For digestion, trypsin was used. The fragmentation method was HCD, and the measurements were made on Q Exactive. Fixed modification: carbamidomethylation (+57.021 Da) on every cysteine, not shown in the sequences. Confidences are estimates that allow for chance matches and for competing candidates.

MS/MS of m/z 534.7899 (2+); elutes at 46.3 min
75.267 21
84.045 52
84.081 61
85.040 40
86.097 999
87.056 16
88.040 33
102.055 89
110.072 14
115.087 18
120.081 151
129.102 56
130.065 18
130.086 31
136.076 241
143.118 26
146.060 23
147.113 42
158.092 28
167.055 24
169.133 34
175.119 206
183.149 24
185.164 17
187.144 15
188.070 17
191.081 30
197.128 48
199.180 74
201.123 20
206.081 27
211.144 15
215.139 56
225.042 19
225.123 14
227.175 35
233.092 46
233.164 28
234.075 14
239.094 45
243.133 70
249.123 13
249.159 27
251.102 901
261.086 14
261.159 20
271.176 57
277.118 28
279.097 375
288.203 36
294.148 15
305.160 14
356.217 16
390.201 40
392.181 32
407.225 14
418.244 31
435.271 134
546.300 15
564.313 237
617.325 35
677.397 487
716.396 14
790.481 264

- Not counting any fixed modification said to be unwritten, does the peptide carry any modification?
  No modifications to list.

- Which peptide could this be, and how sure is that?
  DYILEFIR [99%]

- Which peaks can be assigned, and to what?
  84.045 imm. E-H2O; 86.097 imm. L/I; 88.040 a1; 102.055 imm. E; 120.081 imm. F; 136.076 imm. Y; 158.092 y1-NH3; 175.119 y1; 199.180 int(IL-CO); 215.139 int(LE-CO); 225.123 int(LE-H2O); 227.175 int(IL); 233.164 int(FI-CO); 243.133 int(LE); 249.123 int(EF-CO); 251.102 a2; 261.086 b2-H2O; 261.159 int(FI); 271.176 y2-NH3; 277.118 int(EF); 279.097 b2; 288.203 y2; 356.217 int(ILE); 390.201 int(LEF); 392.181 b3; 418.244 y3-NH3; 435.271 y3; 546.300 y4-H2O; 564.313 y4; 677.397 y5; 790.481 y6